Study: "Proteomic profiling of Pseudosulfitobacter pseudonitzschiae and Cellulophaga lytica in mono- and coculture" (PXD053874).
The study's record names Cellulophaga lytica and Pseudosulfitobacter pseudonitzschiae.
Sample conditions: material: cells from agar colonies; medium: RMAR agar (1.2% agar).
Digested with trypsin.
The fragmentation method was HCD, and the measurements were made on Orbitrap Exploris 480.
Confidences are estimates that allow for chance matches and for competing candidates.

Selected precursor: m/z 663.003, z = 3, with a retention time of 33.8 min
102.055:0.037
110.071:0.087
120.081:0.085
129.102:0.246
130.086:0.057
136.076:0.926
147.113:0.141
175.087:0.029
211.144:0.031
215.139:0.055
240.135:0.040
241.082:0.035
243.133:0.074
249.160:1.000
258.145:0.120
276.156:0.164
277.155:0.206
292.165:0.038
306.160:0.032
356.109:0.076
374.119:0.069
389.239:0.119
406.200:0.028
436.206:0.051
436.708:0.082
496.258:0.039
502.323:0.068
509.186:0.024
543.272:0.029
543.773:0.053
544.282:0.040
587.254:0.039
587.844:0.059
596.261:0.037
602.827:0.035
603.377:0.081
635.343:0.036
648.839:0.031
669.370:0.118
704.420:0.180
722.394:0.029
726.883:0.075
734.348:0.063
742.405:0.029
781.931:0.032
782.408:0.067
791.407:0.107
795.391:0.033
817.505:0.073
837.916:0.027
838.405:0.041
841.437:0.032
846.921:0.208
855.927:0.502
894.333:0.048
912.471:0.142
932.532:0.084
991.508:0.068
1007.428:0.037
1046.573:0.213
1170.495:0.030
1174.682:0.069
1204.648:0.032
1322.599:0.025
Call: YIEEDYKNDLTTLIEK
Chance of being right: 99%
Also possible: none found
PTMs: none; Molecular formula: C89H139N19O32; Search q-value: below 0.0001; Protein's organism: Cellulophaga lytica; Residues whose order the peaks leave open: none
Explained peaks: 147.113 is y1; 276.156 is y2; 389.239 is y3; 502.323 is y4; 603.377 is y5; 704.420 is y6; 817.505 is y7; 932.532 is y8; 1046.573 is y9; 1174.682 is y10; 587.844 is y10^2+; 669.370 is y11^2+; 726.883 is y12^2+; 791.407 is y13^2+; 855.927 is y14^2+; 912.471 is y15^2+; 277.155 is b2; 406.200 is b3; 1170.495 is b9; 129.102 is y1-H2O; 130.086 is y1-NH3; 258.145 is y2-H2O; 782.408 is y13-H2O^2+; 846.921 is y14-H2O^2+; 249.160 is a2; 215.139 is int LT; 243.133 is int IE; 292.165 is int YK; 356.109 is int EED-H2O; 374.119 is int EED; 102.055 is imm(E); 136.076 is imm(Y)